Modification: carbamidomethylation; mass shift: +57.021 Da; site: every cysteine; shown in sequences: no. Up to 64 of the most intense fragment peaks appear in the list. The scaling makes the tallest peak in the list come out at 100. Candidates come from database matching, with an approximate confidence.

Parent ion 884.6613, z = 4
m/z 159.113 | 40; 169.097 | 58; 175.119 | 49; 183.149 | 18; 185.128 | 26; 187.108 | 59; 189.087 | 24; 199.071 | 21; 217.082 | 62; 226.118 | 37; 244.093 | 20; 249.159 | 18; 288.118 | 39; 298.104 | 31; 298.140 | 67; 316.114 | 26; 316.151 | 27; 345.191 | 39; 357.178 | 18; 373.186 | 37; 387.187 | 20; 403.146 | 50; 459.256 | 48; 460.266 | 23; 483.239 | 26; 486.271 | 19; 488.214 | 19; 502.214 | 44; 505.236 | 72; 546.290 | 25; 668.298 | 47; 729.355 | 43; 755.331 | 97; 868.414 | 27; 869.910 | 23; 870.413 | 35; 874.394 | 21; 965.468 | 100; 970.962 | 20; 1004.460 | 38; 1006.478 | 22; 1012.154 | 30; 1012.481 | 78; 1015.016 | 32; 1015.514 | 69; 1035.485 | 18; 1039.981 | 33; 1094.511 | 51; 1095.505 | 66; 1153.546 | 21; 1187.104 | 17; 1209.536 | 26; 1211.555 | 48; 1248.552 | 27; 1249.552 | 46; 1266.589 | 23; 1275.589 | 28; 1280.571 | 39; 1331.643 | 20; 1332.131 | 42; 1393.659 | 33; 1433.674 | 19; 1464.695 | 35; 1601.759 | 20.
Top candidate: VSEADPAGFLQDVQAGPDHHALADEPLSYGGTDR
Certainty: confident, 99%
Other candidates: none in contention
Mods: none; Chemical formula: C152H227N43O55; Calculated monoisotopic mass: 3534.6288 Da; Intensity explained: 73%; Protein: OsmC-like family protein (SPO2301, Q5LR31); Protein's organism: Ruegeria pomeroyi; Order taken from the database: V1-S2, P6-A7, G8-F9, L10-D12, V13-Q14, G16-D18, G30-D33
Ions assigned: [(159.113, "a2"), (169.097, "b2-H2O"), (175.119, "y1"), (185.128, "int AL"), (187.108, "b2"), (189.087, "int SE-CO"), (199.071, "int SE-H2O"), (217.082, "int SE"), (226.118, "int PAG"), (244.093, "int QD"), (288.118, "int SEA"), (298.104, "int EAD-H2O"), (298.140, "b3-H2O"), (316.114, "int EAD"), (316.151, "b3"), (357.178, "int LQD"), (373.186, "y3-H2O"), (387.187, "b4"), (403.146, "int SEAD"), (483.239, "y9++"), (486.271, "int PAGFL"), (488.214, "y5-NH3"), (502.214, "b5"), (505.236, "y5"), (668.298, "y6"), (755.331, "y7"), (868.414, "y8"), (869.910, "y16++"), (870.413, "y16++ 13C"), (874.394, "b9"), (965.468, "y9"), (1004.460, "y19++"), (1012.154, "y29+++"), (1012.481, "y29+++ 13C"), (1039.981, "y20++"), (1094.511, "y10"), (1095.505, "y21-NH3++"), (1153.546, "y22++"), (1209.536, "y11"), (1280.571, "y12"), (1393.659, "y13"), (1433.674, "y27++"), (1464.695, "y14"), (1601.759, "y15")]

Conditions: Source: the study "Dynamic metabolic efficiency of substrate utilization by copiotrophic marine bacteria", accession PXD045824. Species in the dataset: Alteromonas macleodii and Ruegeria pomeroyi DSS-3. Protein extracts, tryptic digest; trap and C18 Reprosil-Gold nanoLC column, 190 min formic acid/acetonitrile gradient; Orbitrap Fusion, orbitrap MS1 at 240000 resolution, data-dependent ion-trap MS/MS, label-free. Experimental condition: strain: DSS-3; material: cells; medium: glucose + acetate. Peptides were generated by digestion with trypsin. Data were collected on Orbitrap Fusion.